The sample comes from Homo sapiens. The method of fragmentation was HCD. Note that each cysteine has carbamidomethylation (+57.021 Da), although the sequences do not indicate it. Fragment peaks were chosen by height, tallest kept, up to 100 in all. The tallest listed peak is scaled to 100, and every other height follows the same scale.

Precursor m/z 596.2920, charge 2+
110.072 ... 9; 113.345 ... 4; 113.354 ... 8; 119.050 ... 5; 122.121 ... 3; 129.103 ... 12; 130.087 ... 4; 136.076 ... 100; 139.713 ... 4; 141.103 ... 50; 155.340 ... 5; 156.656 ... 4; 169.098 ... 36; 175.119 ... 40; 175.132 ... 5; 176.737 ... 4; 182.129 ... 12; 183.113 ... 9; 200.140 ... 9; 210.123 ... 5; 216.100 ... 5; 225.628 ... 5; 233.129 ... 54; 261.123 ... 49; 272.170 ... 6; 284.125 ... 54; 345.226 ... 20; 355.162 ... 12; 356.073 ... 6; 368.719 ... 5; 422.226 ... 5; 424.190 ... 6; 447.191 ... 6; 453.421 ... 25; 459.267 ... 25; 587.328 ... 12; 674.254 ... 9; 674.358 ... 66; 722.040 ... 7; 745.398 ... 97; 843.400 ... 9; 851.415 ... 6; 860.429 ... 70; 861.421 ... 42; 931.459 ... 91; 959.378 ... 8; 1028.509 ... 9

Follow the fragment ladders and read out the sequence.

Precursor m/z 596.2920 at 2+ works out to 1190.569 Da neutral mass.

The y-ion series, read from the C-terminus, with a start of 19.018 (water plus a proton):
y1 175.119: +156.101 = R
y3 345.226: +170.107 = possibly A + V, or G + L/I (order not shown)
y4 459.267: +114.041 = N
y5 587.328: +128.061 = Q
y6 674.358: +87.030 = S
y7 745.398: +71.040 = A
y8 860.429: +115.031 = D
y9 931.459: +71.030 = A
y10 1028.509: +97.050 = P
Between the last y ion and the whole peptide (MH+): 163.07 = Y

Take a proton (1.007) as the start and read the b series from the N-terminus:
b2 261.123: +260.116 = possibly L/I + M(+15.99), or P + Y (order not shown)
b? 447.191: +186.068 = possibly W, or A + D, or E + G (order not shown)

Putting the steps together: YPADASQN[gap 170.107]R. This is not a full sequence.

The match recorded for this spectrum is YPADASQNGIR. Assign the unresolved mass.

170.107 = GI (calculated 170.106)
Calculated mass 1190.568 Da; observed 1190.569 Da.

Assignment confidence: firm, 99%
Peak identities:
136.08	imm Y
141.10	int PA-CO
169.10	int PA
175.12	y1+
216.10	int SQ
233.13	a2+
261.12	b2+
284.13	int PAD
345.23	y3+
355.16	int PADA
447.19	b4+
459.27	y4+
587.33	y5+
674.36	y6+
745.40	y7+
843.40	y8-NH3+
860.43	y8+
931.46	y9+
1028.51	y10+